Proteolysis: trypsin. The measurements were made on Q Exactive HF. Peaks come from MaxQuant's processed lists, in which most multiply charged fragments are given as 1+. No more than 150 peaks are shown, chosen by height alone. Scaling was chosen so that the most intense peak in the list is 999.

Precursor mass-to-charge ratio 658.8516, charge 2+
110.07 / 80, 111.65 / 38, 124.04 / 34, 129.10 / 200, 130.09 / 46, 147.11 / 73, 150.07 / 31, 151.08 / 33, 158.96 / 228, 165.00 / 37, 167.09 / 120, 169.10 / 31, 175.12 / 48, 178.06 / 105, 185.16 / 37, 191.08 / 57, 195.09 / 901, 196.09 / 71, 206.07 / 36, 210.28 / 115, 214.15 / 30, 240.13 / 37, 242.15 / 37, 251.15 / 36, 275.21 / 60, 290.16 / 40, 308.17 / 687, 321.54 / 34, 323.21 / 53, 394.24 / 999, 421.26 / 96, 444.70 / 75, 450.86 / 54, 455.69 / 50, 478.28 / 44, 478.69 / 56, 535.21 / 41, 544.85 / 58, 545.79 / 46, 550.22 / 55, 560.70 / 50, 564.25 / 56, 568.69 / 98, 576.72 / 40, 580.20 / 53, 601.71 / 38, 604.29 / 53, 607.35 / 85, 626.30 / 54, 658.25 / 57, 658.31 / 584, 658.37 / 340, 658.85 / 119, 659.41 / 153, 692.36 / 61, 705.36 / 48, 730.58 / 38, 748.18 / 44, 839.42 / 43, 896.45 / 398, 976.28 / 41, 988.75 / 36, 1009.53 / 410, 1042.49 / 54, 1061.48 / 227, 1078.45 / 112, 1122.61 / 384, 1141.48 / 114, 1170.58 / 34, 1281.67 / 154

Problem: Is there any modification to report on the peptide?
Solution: Negative.

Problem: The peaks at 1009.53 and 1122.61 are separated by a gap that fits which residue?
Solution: With a residue mass of 113.08, leucine or isoleucine (L/I) matches the gap of 113.08.

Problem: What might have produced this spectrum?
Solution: GHLLGFSSNEKK (prob. 0.99)

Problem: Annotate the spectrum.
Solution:
195.09 → b2
308.17 → b3
1009.53 → y9
896.45 → y8
1122.61 → y10
129.10 → y1-H2O
167.09 → a2
658.85 → precursor²⁺
421.26 → b4
110.07 → immonium H
147.11 → y1
196.09 → b2+i
692.36 → y6
275.21 → y2
1042.49 → b10
130.09 → y1-NH3
478.28 → b5
839.42 → y7
290.16 → b3-H2O
251.15 → int(HL)
1170.58 → b11

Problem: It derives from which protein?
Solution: succinate dehydrogenase (sdhB, A0A060HCL0), residues 259 to 270.

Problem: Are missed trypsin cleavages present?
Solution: 1, C-terminal to K11.

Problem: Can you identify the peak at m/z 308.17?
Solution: Ion b3 is the peak at m/z 308.17: the first 3 residues (GHL), charge 1+.